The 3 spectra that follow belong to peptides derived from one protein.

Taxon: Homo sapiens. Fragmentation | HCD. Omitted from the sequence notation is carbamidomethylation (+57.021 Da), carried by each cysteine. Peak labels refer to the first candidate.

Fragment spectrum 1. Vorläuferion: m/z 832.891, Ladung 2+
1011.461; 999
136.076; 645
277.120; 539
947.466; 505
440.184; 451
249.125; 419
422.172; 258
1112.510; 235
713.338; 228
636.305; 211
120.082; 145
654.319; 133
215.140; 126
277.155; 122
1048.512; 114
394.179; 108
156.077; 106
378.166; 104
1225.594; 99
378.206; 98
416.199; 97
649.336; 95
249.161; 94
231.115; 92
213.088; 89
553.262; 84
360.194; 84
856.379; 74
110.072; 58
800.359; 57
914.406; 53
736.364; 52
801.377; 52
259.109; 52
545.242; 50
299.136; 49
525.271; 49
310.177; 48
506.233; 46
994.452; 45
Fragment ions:
y1 156.077
y3 416.199
y4 545.242
y6 713.338
y7 800.359
y8 914.406
y9 1011.461
y9++ 506.233
y10 1112.510
y11 1225.594
b2 277.120
b3 440.184
b4 553.262
b5 654.319
y6-CH4SO 649.336
y7-CH4SO 736.364
y9-CH4SO 947.466
y10-CH4SO 1048.512
b2-H2O 259.109
b3-H2O 422.172
b5-H2O 636.305
a2 249.125
a4 525.271
internal LT 215.140
internal YL-CO 249.161
internal YL 277.155
internal PNS 299.136
internal YLT-H2O 360.194
internal YLT 378.206
imm. H 110.072
imm. F 120.082
imm. Y 136.076
Best candidate: EFYLTPNSPAEM[Oxidation]LH
Confidence: 99%
Could also be: none

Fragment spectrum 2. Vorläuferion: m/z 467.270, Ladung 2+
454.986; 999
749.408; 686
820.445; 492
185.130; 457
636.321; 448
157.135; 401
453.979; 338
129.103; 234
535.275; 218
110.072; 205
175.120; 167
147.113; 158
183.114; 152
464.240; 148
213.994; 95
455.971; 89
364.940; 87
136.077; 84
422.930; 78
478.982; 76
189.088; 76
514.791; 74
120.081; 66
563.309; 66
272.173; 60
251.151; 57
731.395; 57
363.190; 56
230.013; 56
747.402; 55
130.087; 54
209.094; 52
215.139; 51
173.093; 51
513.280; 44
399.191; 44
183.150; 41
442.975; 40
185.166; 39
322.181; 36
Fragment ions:
y1 147.113
y3 363.190
y4 464.240
y5 535.275
y6 636.321
y7 749.408
y8 820.445
b2 185.130
y1-H2O 129.103
y1-NH3 130.087
y7-H2O 731.395
a2 157.135
internal TA 173.093
internal TS 189.088
internal LT 215.139
Best candidate: IALTATSQ[Deamidated]K
Confidence: 99%
Could also be: none

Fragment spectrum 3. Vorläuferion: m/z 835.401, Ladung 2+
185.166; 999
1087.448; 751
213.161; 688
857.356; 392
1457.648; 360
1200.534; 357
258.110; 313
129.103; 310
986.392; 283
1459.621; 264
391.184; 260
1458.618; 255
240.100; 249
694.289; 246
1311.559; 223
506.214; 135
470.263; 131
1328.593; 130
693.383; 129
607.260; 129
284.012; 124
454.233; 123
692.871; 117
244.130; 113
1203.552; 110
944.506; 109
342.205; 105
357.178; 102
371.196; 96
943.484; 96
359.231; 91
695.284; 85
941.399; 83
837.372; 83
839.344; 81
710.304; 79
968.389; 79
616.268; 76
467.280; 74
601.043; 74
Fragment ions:
y3 391.184
y4 506.214
y5 607.260
y6 694.289
y7 857.356
y8 986.392
y9 1087.448
y10 1200.534
y11 1328.593
y12 1457.648
b2 213.161
b3 342.205
b4 470.263
y7-H2O 839.344
y8-H2O 968.389
y11-NH3 1311.559
a2 185.166
internal EQ-H2O 240.100
internal DK 244.130
internal EQ 258.110
internal VEQ 357.178
internal EQL 371.196
Best candidate: LVEQLTEYSTDKDE
Confidence: 99%
Could also be: none

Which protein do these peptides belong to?
Gamma-parvin (PARVG, Q9HBI0).

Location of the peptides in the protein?
IALTATSQK (95-103), LVEQLTEYSTDKDE (179-192), EFYLTPNSPAEMLH (260-273).

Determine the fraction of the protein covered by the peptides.
Sequence coverage is 11% (37 of 331 residues).